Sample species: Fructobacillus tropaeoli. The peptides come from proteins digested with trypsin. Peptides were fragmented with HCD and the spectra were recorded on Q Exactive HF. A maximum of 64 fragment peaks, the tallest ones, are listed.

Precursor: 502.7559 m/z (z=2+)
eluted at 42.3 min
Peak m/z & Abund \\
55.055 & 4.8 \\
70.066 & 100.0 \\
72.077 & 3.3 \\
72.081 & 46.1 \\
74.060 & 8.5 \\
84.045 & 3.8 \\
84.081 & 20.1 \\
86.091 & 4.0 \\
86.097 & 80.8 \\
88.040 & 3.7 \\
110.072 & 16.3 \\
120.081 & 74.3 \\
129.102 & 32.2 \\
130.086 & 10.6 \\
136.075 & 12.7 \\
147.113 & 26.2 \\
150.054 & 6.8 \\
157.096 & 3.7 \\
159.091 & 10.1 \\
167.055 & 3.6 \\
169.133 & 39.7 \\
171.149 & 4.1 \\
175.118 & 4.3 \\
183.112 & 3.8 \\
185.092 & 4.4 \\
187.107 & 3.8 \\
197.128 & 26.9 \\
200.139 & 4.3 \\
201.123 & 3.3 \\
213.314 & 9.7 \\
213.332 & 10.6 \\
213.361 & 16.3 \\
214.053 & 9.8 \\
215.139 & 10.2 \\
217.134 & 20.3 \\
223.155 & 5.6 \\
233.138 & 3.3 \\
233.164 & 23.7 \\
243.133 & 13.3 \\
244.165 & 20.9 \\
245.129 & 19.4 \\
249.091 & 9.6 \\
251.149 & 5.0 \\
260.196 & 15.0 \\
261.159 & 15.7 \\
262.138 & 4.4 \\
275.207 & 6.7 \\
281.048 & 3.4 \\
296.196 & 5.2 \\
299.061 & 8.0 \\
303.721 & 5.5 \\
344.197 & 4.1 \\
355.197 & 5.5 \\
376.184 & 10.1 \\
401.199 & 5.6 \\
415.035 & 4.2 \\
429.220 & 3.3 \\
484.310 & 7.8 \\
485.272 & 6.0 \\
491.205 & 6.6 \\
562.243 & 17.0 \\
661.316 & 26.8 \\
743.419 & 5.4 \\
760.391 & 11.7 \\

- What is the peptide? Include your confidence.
  1) FPVVADNDK [0.99]

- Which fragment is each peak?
  147.113 = y1; 262.138 = y2; 376.184 = y3; 491.205 = y4; 562.243 = y5; 661.316 = y6; 760.391 = y7; 429.220 = y8^2; 245.129 = b2; 344.197 = b3; 129.102 = y1-H2O; 130.086 = y1-NH3; 217.134 = a2; 169.133 = int(PV-CO); 197.128 = int(PV); 296.196 = int(PVV); 70.066 = Imm-P; 72.081 = Imm-V; 84.081 = Imm-K-NH3; 88.040 = Imm-D; 120.081 = Imm-F

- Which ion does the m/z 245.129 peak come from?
  m/z 245.129 is assigned as b2, that is, the first 2 residues (FP), charge 1+.